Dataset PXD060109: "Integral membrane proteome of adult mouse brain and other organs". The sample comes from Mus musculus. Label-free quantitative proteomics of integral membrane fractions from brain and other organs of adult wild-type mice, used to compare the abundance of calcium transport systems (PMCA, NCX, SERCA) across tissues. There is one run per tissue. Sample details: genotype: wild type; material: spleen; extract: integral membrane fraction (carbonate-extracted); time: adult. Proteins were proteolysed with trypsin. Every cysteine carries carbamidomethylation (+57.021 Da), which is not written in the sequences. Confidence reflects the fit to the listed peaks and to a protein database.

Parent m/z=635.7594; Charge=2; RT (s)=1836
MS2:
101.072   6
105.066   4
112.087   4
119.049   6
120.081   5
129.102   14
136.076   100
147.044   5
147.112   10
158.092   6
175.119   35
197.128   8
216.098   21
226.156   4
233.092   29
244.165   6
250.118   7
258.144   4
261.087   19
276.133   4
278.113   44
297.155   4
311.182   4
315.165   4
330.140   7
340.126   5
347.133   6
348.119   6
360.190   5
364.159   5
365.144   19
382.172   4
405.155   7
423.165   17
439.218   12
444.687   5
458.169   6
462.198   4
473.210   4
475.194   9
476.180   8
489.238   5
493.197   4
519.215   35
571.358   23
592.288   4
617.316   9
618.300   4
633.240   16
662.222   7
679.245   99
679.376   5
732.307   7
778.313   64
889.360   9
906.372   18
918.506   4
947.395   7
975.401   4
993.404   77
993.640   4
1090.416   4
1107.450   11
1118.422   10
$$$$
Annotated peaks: {"101.072": "imm. Q", "112.087": "imm. R-NH3", "136.076": "imm. Y", "158.092": "y1-NH3", "175.119": "y1", "216.098": "internal SQ", "250.118": "a2", "261.087": "b2-NH3", "278.113": "b2", "297.155": "internal SQV-H2O", "315.165": "internal SQV", "330.140": "internal NSQ", "340.126": "y6^2", "347.133": "b3-H2O", "348.119": "b3-NH3", "365.144": "b3", "444.687": "y8-H2O^2", "462.198": "y4", "475.194": "b4-H2O", "476.180": "b4-NH3", "519.215": "y5", "662.222": "y6-NH3", "679.245": "y6", "778.313": "y7", "906.372": "y8", "975.401": "y9-H2O", "993.404": "y9", "1090.416": "y10-NH3", "1107.450": "y10"}
Match: YNSQVCGGS(+27.99)DR - 85%
Formula: C49H75N17O21S | Matched intensity: 70% | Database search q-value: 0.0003 | Precursor neutral mass: 1269.504 Da | Residues whose order the peaks leave open: G8-D10